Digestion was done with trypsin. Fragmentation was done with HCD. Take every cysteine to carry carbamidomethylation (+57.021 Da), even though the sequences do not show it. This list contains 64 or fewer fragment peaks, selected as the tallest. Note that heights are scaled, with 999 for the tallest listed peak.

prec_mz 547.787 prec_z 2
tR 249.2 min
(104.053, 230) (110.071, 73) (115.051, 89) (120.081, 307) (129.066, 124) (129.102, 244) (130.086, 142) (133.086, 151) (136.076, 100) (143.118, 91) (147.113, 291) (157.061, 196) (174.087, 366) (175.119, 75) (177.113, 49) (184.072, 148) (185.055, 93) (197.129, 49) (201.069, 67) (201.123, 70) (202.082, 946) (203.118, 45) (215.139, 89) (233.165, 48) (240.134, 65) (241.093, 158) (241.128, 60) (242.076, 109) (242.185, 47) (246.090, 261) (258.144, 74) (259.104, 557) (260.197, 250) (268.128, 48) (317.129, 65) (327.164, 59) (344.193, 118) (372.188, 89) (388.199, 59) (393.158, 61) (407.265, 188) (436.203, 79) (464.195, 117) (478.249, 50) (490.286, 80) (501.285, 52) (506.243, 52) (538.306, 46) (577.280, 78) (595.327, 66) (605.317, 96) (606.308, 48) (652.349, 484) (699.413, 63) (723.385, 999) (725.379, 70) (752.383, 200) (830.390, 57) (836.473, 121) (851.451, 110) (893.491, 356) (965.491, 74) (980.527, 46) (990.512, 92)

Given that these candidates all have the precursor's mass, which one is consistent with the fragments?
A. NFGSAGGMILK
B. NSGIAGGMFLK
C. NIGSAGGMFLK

(B)

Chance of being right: 0.99
Assigned peaks: 104.053 imm M; 115.051 int GG; 120.081 imm F; 129.066 int AG; 129.102 y(1)-H2O; 130.086 y(1)-NH3; 147.113 y(1); 174.087 a(2); 184.072 b(2)-H2O; 185.055 b(2)-NH3; 202.082 b(2); 240.134 int SGI-H2O; 241.093 b(3)-H2O; 242.076 b(3)-NH3; 242.185 y(2)-H2O; 246.090 int GGM; 258.144 int SGI; 259.104 b(3); 260.197 y(2); 317.129 int AGGM; 344.193 a(4); 372.188 b(4); 393.158 int GGMF; 407.265 y(3); 538.306 y(4); 595.327 y(5); 652.349 y(6); 723.385 y(7); 836.473 y(8); 893.491 y(9); 980.527 y(10)